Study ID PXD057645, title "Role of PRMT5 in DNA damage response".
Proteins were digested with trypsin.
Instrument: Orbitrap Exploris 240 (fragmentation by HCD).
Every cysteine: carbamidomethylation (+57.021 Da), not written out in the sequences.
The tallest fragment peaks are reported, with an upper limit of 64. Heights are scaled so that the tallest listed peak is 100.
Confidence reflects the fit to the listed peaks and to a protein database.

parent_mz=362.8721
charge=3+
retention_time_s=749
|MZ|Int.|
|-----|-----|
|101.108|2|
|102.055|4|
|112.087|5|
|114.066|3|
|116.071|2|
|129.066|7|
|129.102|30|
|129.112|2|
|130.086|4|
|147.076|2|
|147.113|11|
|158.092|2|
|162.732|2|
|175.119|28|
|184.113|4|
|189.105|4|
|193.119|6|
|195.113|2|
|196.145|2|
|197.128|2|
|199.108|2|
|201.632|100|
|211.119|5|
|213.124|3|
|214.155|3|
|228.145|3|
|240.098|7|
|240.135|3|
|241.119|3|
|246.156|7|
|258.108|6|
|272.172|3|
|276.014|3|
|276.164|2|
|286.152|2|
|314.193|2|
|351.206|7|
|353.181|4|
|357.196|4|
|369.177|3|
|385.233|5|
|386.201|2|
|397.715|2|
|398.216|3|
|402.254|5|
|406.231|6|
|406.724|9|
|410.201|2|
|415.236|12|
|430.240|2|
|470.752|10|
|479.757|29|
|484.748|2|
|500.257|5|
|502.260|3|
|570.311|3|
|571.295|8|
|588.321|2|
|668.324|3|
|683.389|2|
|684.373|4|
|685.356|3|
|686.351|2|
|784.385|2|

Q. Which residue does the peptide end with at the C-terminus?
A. Arginine, written R.

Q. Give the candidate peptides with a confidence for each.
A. KEQLADARR
Est. probability: 99%

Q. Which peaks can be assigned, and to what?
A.
101.11 → a(1)
102.06 → imm E
112.09 → imm R-NH3
129.11 → imm R
158.09 → y(1)-NH3
175.12 → y(1)
193.12 → y(3)-NH3++
201.63 → y(3)++
228.15 → AR internal
240.10 → EQ-H2O internal
240.14 → b(2)-H2O
241.12 → b(2)-NH3
258.11 → EQ internal
286.15 → y(5)-NH3++
314.19 → y(2)-NH3
351.21 → y(6)++
357.20 → p-NH3+++
369.18 → b(3)-NH3
385.23 → y(3)-NH3
386.20 → b(3)
402.25 → y(3)
406.23 → y(7)-H2O++
406.72 → y(7)-NH3++
415.24 → y(7)++
470.75 → y(8)-H2O++
479.76 → y(8)++
500.26 → y(4)-NH3
570.31 → y(5)-H2O
571.30 → y(5)-NH3
588.32 → y(5)
668.32 → b(6)-NH3
683.39 → y(6)-H2O
684.37 → y(6)-NH3
685.36 → b(6)

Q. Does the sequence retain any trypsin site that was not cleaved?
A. n = 2; after K1 and R8.